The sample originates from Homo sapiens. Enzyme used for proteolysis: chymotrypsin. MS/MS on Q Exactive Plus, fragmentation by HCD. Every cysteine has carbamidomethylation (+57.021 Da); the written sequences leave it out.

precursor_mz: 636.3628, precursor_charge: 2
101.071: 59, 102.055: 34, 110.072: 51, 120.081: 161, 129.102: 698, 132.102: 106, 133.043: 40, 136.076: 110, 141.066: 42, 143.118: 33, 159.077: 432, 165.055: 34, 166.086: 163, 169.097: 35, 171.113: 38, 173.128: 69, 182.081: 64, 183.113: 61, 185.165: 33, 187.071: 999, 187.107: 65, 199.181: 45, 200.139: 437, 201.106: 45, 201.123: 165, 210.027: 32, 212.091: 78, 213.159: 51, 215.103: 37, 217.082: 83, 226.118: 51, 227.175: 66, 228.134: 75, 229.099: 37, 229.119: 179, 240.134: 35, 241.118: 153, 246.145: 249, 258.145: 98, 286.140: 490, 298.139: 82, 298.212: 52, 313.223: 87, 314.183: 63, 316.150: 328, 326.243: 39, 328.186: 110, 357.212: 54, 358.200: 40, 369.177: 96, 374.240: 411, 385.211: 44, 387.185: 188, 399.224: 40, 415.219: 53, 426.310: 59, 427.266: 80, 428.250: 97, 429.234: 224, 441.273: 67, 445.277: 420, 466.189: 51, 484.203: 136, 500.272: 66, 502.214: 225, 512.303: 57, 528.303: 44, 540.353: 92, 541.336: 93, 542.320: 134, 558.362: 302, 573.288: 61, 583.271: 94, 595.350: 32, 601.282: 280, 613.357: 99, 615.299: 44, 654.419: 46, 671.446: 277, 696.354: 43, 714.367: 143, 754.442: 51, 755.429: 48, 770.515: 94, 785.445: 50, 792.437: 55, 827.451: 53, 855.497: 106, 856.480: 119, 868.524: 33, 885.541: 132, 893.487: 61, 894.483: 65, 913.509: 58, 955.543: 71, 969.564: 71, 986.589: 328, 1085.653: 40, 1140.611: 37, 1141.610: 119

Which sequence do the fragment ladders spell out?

Neutral precursor mass: 1270.711 Da, from m/z 636.3628 at charge 2+.

y ions: C-terminus first, starting mass water plus a proton (19.018):
y1 132.102: +113.084 = L/I
y2 246.145: +114.043 = N
y3 374.240: +128.095 = K
y4 445.277: +71.037 = A
y5 558.362: +113.085 = L/I
y6 671.446: +113.084 = L/I
y7 770.515: +99.069 = V
y8 885.541: +115.026 = D
y9 986.589: +101.048 = T
y10 1085.653: +99.064 = V
The gap from the last y ion to the whole peptide (MH+) is 186.07, which corresponds to a gap that fits W, or A + D, or E + G (order open)

With a proton (1.007) as the starting point, the b ladder from the N-terminus reads:
b? 187.071: +186.064 = a gap that fits W, or A + D, or E + G (order open)
b? 286.140: +99.069 = V
b? 387.185: +101.045 = T
b? 502.214: +115.029 = D
b? 601.282: +99.068 = V
b? 714.367: +113.085 = L/I
b? 827.451: +113.084 = L/I

Putting the steps together: [186.064 Da]VTDVLLAKNL. This is not a full sequence. Mass does not tell L from I, so L stands for either.

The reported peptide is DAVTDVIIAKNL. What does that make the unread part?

186.064 Da is DA, whose residues add up to 186.064.
The whole peptide comes to 1270.713 Da, against 1270.711 measured.

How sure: 0.99
Fragment annotation:
y1: 132.102
AV-CO internal: 143.118
a2: 159.077
AV internal: 171.113
VT-CO internal: 173.128
VT-H2O internal: 183.113
VI-CO internal: 185.165
b2: 187.071
DV-CO internal: 187.107
II-CO internal: 199.181
AK internal: 200.139
VT internal: 201.123
VI internal: 213.159
DV internal: 215.103
TD internal: 217.082
II internal: 227.175
y2-H2O: 228.134
y2-NH3: 229.119
y2: 246.145
a3: 258.145
b3: 286.140
VTD-H2O internal: 298.139
IIA internal: 298.212
IAK internal: 313.223
AKN internal: 314.183
VTD internal: 316.150
VII internal: 326.243
DVI internal: 328.186
y3-NH3: 357.212
b4-H2O: 369.177
y3: 374.240
b4: 387.185
VTDV internal: 415.219
IIAK internal: 426.310
y4-H2O: 427.266
y4-NH3: 428.250
TDVI internal: 429.234
DVII internal: 441.273
y4: 445.277
b5-H2O: 484.203
b5: 502.214
y5-NH3: 541.336
y5: 558.362
a6: 573.288
b6-H2O: 583.271
b6: 601.282
y6-NH3: 654.419
y6: 671.446
b7-H2O: 696.354
b7: 714.367
y7: 770.515
b8: 827.451
y8: 885.541
y9-NH3: 969.564
y9: 986.589
y10: 1085.653